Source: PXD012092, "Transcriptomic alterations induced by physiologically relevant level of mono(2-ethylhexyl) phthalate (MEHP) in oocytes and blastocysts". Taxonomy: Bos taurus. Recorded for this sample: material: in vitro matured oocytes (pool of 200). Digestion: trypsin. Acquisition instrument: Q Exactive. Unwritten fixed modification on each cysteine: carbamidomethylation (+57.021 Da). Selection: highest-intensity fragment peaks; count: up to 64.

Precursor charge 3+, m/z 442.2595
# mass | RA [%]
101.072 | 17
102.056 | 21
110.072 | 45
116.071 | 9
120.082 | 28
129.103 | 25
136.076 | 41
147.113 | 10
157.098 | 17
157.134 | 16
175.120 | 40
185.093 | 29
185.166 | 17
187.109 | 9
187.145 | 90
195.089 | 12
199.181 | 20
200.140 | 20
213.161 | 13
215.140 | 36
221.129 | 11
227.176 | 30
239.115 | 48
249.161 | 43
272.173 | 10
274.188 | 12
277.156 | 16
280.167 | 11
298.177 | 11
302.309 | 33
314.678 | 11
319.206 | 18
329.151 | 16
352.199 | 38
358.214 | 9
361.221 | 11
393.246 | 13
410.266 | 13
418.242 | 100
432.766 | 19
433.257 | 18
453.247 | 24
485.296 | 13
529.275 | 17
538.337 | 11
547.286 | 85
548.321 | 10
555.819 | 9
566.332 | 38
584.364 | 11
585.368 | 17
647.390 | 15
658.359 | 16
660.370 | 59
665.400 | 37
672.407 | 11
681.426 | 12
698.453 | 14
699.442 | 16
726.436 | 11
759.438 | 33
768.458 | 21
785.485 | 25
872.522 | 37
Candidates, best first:
1. TLTHLVLEGSVR [99%]
Mods: none
Elemental formula: C58H101N17O18
Calculated monoisotopic mass: 1323.7510 Da
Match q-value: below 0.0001
From protein: NACHT domain-containing protein (LOC100301263, G3N2C1)
Taxon: Bos taurus
Stretches of unproven order: T1-L2, T3-H4
Ions assigned: 175.120 y1; 274.188 y2; 361.221 y3; 418.242 y4; 547.286 y5; 660.370 y6; 759.438 y7; 872.522 y8; 555.819 y10^2; 215.140 b2; 453.247 b4; 566.332 b5; 665.400 b6; 529.275 y5-H2O; 298.177 b3-H2O; 548.321 b5-H2O; 647.390 b6-H2O; 187.145 a2; 538.337 a5; 185.166 internal LV-CO; 187.109 internal SV; 213.161 internal LV; 239.115 internal TH; 352.199 internal LTH; 102.056 Imm-E; 110.072 Imm-H